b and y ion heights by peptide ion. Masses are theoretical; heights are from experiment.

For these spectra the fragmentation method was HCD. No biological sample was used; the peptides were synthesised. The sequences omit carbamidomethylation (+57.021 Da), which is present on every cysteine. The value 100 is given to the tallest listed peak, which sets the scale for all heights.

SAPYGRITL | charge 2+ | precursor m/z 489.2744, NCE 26
(132.102;1)(y1)  (159.076;4)(b2)  (233.150;1)(y2)  (256.129;1)(b3)  (361.713;1)(y6²⁺)  (410.240;100)(y7²⁺)  (423.727;1)(b8²⁺)  (445.758;1)(y8²⁺)  (502.335;1)(y4)  (559.356;8)(y5)
(632.315;1)(b6)  (722.420;10)(y6)  (745.399;1)(b7)  (819.472;15)(y7)  (846.447;1)(b8)

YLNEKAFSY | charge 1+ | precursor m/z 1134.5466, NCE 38
(182.081;5)(y1)  (269.113;13)(y2)  (277.155;100)(b2)  (391.198;66)(b3)  (520.240;18)(b4)  (615.314;11)(y5)  (648.335;4)(b5)  (719.372;38)(b6)  (866.441;2)(b7)

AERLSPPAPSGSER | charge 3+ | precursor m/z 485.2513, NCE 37
(175.119;17)(y1)  (201.087;1)(b2)  (268.127;1)(y5²⁺)  (279.156;4)(b5²⁺)  (304.162;2)(y2)  (316.654;34)(y6²⁺)  (327.682;61)(b6²⁺)  (352.172;1)(y7²⁺)  (357.188;7)(b3)  (376.208;19)(b7²⁺)
(391.194;3)(y3)  (400.698;1)(y8²⁺)  (411.727;2)(b8²⁺)  (448.215;25)(y4)  (449.225;6)(y9²⁺)  (460.253;1)(b9²⁺)  (470.272;3)(b4)  (535.247;78)(y5)  (549.283;1)(y11²⁺)  (557.304;58)(b5)
(575.796;1)(b12²⁺)  (632.300;100)(y6)  (654.357;7)(b6)  (703.337;13)(y7)  (751.410;2)(b7)  (800.390;12)(y8)  (822.447;20)(b8)  (897.442;1)(y9)

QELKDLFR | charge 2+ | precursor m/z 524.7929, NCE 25
(175.119;28)(y1)  (258.108;59)(b2)  (322.187;17)(y2)  (339.700;17)(y5²⁺)  (371.193;19)(b3)  (396.242;56)(y6²⁺)  (435.271;76)(y3)  (460.764;18)(y7²⁺)  (499.287;1)(b4)  (550.298;100)(y4)
(614.314;10)(b5)  (678.393;53)(y5)  (727.398;1)(b6)  (791.477;79)(y6)  (874.467;3)(b7)  (920.520;8)(y7)

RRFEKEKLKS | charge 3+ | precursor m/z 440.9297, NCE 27
(106.050;16)(y1)  (234.145;26)(y2)  (295.164;12)(b4²⁺)  (359.211;6)(b5²⁺)  (423.733;8)(b6²⁺)  (487.780;35)(b7²⁺)  (544.322;100)(b8²⁺)  (608.370;22)(b9²⁺)

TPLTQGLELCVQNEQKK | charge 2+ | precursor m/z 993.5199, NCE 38
(147.113;23)(y1)  (199.108;87)(b2)  (275.208;29)(y2)  (312.192;100)(b3)  (403.266;24)(y3)  (413.239;40)(b4)  (532.309;21)(y4)  (541.298;19)(b5)  (598.320;7)(b6)  (646.352;51)(y5)
(711.404;5)(b7)  (774.410;38)(y6)  (840.446;17)(b8)  (873.479;36)(y7)  (1033.510;60)(y8)  (1146.594;38)(y9)  (1275.636;31)(y10)  (1388.720;7)(y11)  (1445.742;28)(y12)

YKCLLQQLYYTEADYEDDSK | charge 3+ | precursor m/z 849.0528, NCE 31
(147.113;8)(y1)  (234.145;38)(y2)  (292.166;19)(b2)  (349.172;18)(y3)  (403.715;8)(b6²⁺)  (452.196;11)(b3)  (464.199;35)(y4)  (467.744;19)(b7²⁺)  (524.286;14)(b8²⁺)  (565.280;11)(b4)
(593.241;36)(y5)  (605.818;2)(b9²⁺)  (678.364;26)(b5)  (737.874;4)(b11²⁺)  (756.305;59)(y6)  (802.395;2)(b12²⁺)  (806.423;23)(b6)  (871.332;67)(y7)  (934.482;33)(b7)  (942.369;100)(y8)
(1047.566;34)(b8)  (1071.411;60)(y9)  (1172.459;86)(y10)  (1210.629;23)(b9)  (1335.522;54)(y11)  (1373.692;7)(b10)  (1498.586;18)(y12)  (1611.670;2)(y13)

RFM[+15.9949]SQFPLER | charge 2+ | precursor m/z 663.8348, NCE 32
(175.119;100)(y1)  (333.655;1)(b5²⁺)  (407.189;5)(b6²⁺)  (417.246;1)(y3)  (451.212;2)(b3)  (455.716;4)(b7²⁺)  (514.298;16)(y4)  (538.244;1)(b4)  (576.779;1)(b9²⁺)  (661.367;11)(y5)
(666.303;14)(b5)  (789.425;11)(y6)  (813.371;38)(b6)  (876.457;11)(y7)  (1023.493;11)(y8)  (1023.508;11)(b8)  (1152.551;22)(b9)  (1170.561;7)(y9)

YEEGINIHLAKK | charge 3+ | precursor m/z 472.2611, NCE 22
(147.113;3)(y1)  (275.208;1)(y2)  (293.113;32)(b2)  (298.698;1)(y5²⁺)  (346.245;2)(y3)  (355.240;1)(y6²⁺)  (412.261;3)(y7²⁺)  (422.156;3)(b3)  (459.329;2)(y4)  (468.803;2)(y8²⁺)
(478.727;1)(b8²⁺)  (479.177;1)(b4)  (497.314;25)(y9²⁺)  (561.835;100)(y10²⁺)  (592.261;1)(b5)  (596.388;3)(y5)  (626.356;32)(y11²⁺)  (634.835;1)(b11²⁺)  (706.304;1)(b6)  (709.472;1)(y6)
(819.388;1)(b7)  (823.515;3)(y7)  (993.620;1)(y9)  (1140.568;1)(b10)

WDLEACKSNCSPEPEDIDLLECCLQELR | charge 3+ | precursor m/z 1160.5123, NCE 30
(175.119;30)(y1)  (288.203;37)(y2)  (302.114;52)(b2)  (415.198;16)(b3)  (417.246;28)(y3)  (489.728;2)(y7²⁺)  (544.240;12)(b4)  (545.304;29)(y4)  (610.792;2)(y9²⁺)  (615.277;9)(b5)
(658.388;14)(y5)  (775.308;7)(b6)  (818.419;31)(y6)  (903.403;6)(b7)  (951.950;10)(y15²⁺)  (959.883;2)(b16²⁺)  (978.450;67)(y7)  (990.435;8)(b8)  (1016.472;3)(y16²⁺)  (1104.478;7)(b9)
(1107.492;100)(y8)  (1108.514;65)(y18²⁺)  (1220.576;61)(y9)  (1264.509;6)(b10)  (1333.660;30)(y10)  (1351.541;11)(b11)  (1448.687;44)(y11)  (1561.771;10)(y12)  (1577.636;14)(b13)  (1676.798;9)(y13)
(1902.894;9)(y15)